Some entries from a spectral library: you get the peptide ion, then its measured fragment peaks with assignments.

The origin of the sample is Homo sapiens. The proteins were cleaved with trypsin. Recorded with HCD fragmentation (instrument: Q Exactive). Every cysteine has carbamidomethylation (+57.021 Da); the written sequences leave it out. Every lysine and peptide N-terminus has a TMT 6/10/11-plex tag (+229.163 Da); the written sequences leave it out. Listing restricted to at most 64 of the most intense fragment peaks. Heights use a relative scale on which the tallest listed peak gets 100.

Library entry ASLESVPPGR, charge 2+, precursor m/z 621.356
230.17 = 100 whole tag
248.18 = 68
426.25 = 53 y4
717.40 = 51 b5
409.22 = 36 y4-NH3
175.12 = 34 y1
376.27 = 33
366.21 = 32
612.34 = 31 y6
490.32 = 29
630.37 = 27 b4
603.37 = 27
1086.59 = 27
816.46 = 23 b6
1084.58 = 19
269.16 = 10
171.08 = 10
273.21 = 10 a1
941.50 = 9 y9
388.24 = 9 b2
312.17 = 9 y3-NH3
501.32 = 9 b3
473.33 = 9 a3
1083.58 = 8
302.19 = 8
301.21 = 8 b1
798.46 = 8 b6-H2O
699.39 = 7 b5-H2O
433.30 = 7
1069.58 = 6
1012.54 = 6
1208.48 = 6
877.34 = 6
820.94 = 6
658.33 = 6
1185.66 = 6
1047.78 = 6
648.70 = 6
136.08 = 5
994.30 = 5
120.08 = 5
770.29 = 5
418.30 = 5
536.11 = 5
370.55 = 5
232.14 = 5 y2
158.09 = 4 y1-NH3
615.76 = 4
282.07 = 4
355.02 = 4
186.15 = 4
301.24 = 4
204.89 = 3
229.17 = 3
176.16 = 3
211.08 = 3
143.08 = 3
185.19 = 3
172.11 = 3
159.69 = 3
179.17 = 3
136.51 = 3
Reliability: 99%

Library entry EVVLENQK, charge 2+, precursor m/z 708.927
230.17 = 100 whole tag
359.21 = 68 b1
458.28 = 49 b2
557.35 = 45 b3
376.28 = 36 y1
1261.74 = 30
670.44 = 29 b4
747.42 = 28 y4
1259.72 = 27
618.38 = 26 y3
959.57 = 22 y6
331.22 = 22 a1
860.51 = 21 y5
799.48 = 19 b5
430.29 = 18 a2
248.18 = 15
669.45 = 14
504.33 = 14 y2
1058.64 = 13 y7
746.43 = 13
1258.73 = 11
176.16 = 8
633.34 = 8
175.12 = 5
173.15 = 5
700.41 = 4 precursor-NH3 2+
699.93 = 4 precursor-H2O 2+
188.16 = 4
1041.58 = 4 b7
529.35 = 4 a3
729.42 = 4
913.52 = 4 b6
1270.35 = 3
1242.70 = 3
433.30 = 3
955.65 = 3
601.35 = 3 y3-NH3
1106.63 = 3
515.82 = 3
605.35 = 3
301.21 = 3
136.08 = 3
475.35 = 2
312.19 = 2
689.22 = 2
446.27 = 2
514.33 = 2
186.15 = 2
504.30 = 2
380.18 = 2
330.27 = 2
320.35 = 2
255.29 = 2
386.76 = 2
198.09 = 2
135.70 = 1
135.75 = 1
121.80 = 1
Reliability: 99%

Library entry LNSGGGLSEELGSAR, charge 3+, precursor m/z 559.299
715.39 = 100 b6
230.17 = 86 whole tag
390.21 = 55 y4
376.28 = 52
175.12 = 48 y1
463.31 = 47
960.50 = 45
459.23 = 37
503.29 = 36 y5
632.34 = 31 y6
649.87 = 29
248.18 = 29
537.68 = 28
658.37 = 27 b5
518.29 = 26
120.08 = 25
848.41 = 25 y8
599.83 = 24
158.09 = 20 y1-NH3
687.40 = 19 a6
217.08 = 19
343.25 = 18 b1
723.41 = 18
800.48 = 16 a7
959.50 = 16
828.47 = 16 b7
709.41 = 14
490.32 = 14
197.13 = 13
187.14 = 13
175.09 = 13
741.44 = 13
457.30 = 12 b2
585.35 = 12
514.32 = 8
562.38 = 8
203.10 = 8
301.18 = 7
702.32 = 7
189.09 = 7
1204.59 = 7
415.24 = 7
365.24 = 7
761.38 = 7 y7
473.33 = 7
544.33 = 7 b3
459.31 = 7
915.51 = 7 b8
315.26 = 7 a1
601.35 = 7 b4
292.17 = 7
142.12 = 7
526.32 = 6 b3-H2O
635.88 = 6
448.31 = 6
199.07 = 6
789.41 = 6
333.19 = 6 y3
758.92 = 6
744.93 = 6
759.89 = 6
386.26 = 6
246.16 = 6 y2
1093.55 = 6
Reliability: 99%

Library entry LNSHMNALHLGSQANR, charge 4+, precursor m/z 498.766
463.74 = 100 b6 2+
632.31 = 100 y6
327.20 = 61
544.33 = 48 b3
341.20 = 47 b4 2+
745.40 = 44 y7
230.17 = 42 whole tag
457.30 = 34 b2
466.31 = 32
248.18 = 31
175.12 = 28 y1
575.29 = 26 y5
516.33 = 24 a3
681.39 = 23 b4
343.25 = 21 b1
376.28 = 20
449.74 = 19
406.72 = 18 b5 2+
246.09 = 15 int. MN
882.46 = 15 y8
360.20 = 14 y3
317.13 = 14 int. MNA
223.16 = 13 int. LH-CO
158.09 = 13 y1-NH3
997.51 = 12 b7
485.26 = 12
555.80 = 11 b8 2+
441.73 = 11 y8 2+
272.14 = 10 y2-NH3
526.32 = 10 b3-H2O
255.11 = 10 int. GSQ-H2O
614.30 = 9 y6-H2O
315.26 = 9 a1
251.15 = 9 int. LH
186.09 = 9 int. NA
465.81 = 8
318.20 = 8
505.32 = 8
615.28 = 8 y6-NH3
1110.59 = 8 b8
441.23 = 8
471.23 = 7 y4-NH3
273.12 = 7 int. GSQ
653.39 = 7 a4
343.17 = 7 y3-NH3
488.26 = 7 y4
120.08 = 7
332.19 = 7 b4-H2O 2+
490.75 = 6 b7-NH3 2+
318.69 = 6
926.47 = 6 b6
583.35 = 6
482.54 = 6
392.72 = 6
429.30 = 6 a2
289.16 = 5 y2
567.27 = 5
326.15 = 5
742.43 = 5
727.39 = 5 y7-H2O
365.24 = 5
541.80 = 5
643.36 = 5
613.36 = 4
Reliability: 99%